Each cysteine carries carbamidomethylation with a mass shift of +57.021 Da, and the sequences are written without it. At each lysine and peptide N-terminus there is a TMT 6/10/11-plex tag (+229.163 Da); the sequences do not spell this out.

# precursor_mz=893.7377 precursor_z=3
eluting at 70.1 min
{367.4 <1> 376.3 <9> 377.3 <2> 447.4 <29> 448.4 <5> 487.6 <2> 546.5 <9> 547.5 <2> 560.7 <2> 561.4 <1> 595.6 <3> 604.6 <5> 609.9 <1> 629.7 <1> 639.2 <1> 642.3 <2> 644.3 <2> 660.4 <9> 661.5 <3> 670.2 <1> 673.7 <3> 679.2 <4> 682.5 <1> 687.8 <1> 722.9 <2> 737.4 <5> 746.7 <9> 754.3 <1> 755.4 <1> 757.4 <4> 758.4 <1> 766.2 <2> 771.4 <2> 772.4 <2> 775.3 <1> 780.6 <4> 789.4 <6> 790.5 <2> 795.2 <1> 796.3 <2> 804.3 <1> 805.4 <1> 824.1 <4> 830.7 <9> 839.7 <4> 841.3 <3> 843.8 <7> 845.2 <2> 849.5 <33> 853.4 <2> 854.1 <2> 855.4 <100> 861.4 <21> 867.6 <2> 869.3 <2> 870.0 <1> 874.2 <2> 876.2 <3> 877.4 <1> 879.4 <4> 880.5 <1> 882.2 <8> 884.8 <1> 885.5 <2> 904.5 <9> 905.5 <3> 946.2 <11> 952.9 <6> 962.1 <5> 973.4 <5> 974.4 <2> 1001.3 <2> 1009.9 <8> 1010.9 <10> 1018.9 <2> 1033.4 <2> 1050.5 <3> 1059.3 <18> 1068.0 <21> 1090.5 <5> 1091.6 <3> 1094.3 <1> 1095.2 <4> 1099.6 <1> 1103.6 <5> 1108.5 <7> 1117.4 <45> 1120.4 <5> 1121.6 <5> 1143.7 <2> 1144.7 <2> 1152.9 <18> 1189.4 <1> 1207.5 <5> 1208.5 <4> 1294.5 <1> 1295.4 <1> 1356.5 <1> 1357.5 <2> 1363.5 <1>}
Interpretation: HFQDSEFSSS[Phospho]QGEDENVAK
Estimated probability: 55%
Also possible: HFQDSEFS[Phospho]SSQGEDENVAK (prob. 20%); HFQDSEFSS[Phospho]SQGEDENVAK (prob. 20%)
These differ only in where the modification sits.
Protein match: Soluble lamin-associated protein of 75 kDa (Fam169a, Q5XG69) | Residues: 339-357 | Observed mass: 2678.191 Da
Peaks accounted for (best match): 1117.4 is b17^2 | 447.4 is y2 | 861.4 is precursor-H3PO4^3 | 1152.9 is b18^2 | 946.2 is b14^2 | 660.4 is y4 | 746.7 is b11-H3PO4^2 | 376.3 is y1 | 904.5 is y6 | 546.5 is y3 | 789.4 is y5 | 1207.5 is b8 | 1090.5 is y8 | 448.4 is y2 M+1 | 1120.4 is b7 | 973.4 is b6 | 757.4 is b4 | 839.7 is b13-H3PO4^2 | 1208.5 is b8 M+1 | 905.5 is y6 M+1 | 1091.6 is y8 M+1 | 661.5 is y4 M+1 | 854.1 is y13^2 | 1033.4 is y7 | 644.3 is y10-H3PO4^2 | 974.4 is b6 M+1 | 790.5 is y5 M+1 | 377.3 is y1 M+1 | 547.5 is y3 M+1 | 758.4 is b4 M+1

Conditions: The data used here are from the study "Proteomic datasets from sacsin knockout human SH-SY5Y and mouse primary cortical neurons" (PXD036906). Source species: Mus musculus. Digestion protease: trypsin. Spectra were acquired by CID fragmentation. MS2 resolution: low (0.5 m/z tolerance).